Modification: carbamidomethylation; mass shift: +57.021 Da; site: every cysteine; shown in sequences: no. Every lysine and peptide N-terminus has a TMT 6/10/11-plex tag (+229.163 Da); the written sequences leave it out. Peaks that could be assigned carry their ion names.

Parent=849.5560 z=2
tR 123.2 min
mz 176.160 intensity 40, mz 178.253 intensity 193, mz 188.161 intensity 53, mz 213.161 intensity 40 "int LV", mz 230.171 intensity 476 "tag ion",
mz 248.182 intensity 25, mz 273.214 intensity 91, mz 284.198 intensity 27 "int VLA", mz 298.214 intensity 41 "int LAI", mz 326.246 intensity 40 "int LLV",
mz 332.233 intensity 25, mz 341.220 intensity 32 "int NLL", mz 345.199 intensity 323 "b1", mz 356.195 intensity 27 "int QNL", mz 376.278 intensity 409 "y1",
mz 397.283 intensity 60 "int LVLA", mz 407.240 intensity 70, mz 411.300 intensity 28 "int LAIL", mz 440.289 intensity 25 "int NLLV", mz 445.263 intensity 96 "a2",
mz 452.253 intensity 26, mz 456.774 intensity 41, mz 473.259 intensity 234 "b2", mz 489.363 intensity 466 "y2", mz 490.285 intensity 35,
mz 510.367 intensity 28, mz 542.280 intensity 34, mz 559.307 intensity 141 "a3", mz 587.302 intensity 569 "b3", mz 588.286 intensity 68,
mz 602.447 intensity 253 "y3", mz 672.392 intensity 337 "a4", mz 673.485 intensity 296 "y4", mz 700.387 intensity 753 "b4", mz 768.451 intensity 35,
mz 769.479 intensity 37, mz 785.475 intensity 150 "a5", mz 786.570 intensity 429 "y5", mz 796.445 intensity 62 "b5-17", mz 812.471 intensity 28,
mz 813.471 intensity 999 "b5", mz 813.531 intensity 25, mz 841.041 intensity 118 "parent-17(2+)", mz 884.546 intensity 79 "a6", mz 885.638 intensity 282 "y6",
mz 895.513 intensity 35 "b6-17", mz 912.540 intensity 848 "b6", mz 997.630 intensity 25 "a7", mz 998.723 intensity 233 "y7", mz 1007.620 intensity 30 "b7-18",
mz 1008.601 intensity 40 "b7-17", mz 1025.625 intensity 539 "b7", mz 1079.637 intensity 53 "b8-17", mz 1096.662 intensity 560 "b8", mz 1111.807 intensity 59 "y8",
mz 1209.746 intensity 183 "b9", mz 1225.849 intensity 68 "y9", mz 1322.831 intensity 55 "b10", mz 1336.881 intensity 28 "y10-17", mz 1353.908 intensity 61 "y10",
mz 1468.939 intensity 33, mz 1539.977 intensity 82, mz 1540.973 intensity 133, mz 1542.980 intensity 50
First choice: DQNLLVLAILK
Match probability: 99%
PTMs: only the fixed ones; Monoisotopic mass: 1697.0857 Da; Mass error: +6.9 ppm; Explained intensity: 89%; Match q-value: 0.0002; Protein: Hypoxanthine phosphoribosyltransferase (Dhaf_1437, B8FNW6); Protein positions: 32-42; Observed mass: 1697.097 Da

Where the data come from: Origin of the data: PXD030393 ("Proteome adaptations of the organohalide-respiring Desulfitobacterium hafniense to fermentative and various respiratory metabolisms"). The sample derives from Desulfitobacterium hafniense DCB-2. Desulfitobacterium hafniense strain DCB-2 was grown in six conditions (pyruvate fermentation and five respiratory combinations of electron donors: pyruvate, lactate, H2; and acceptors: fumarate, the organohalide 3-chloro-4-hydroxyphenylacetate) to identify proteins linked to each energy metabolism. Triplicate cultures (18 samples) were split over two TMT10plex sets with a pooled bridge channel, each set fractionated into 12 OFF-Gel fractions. Sample conditions: strain: DCB-2; material: cells; extract: OFF-Gel peptide fraction; fraction: 07. The proteins had been digested by trypsin. The measurements used Orbitrap Fusion Lumos as the mass spectrometer and HCD for fragmentation.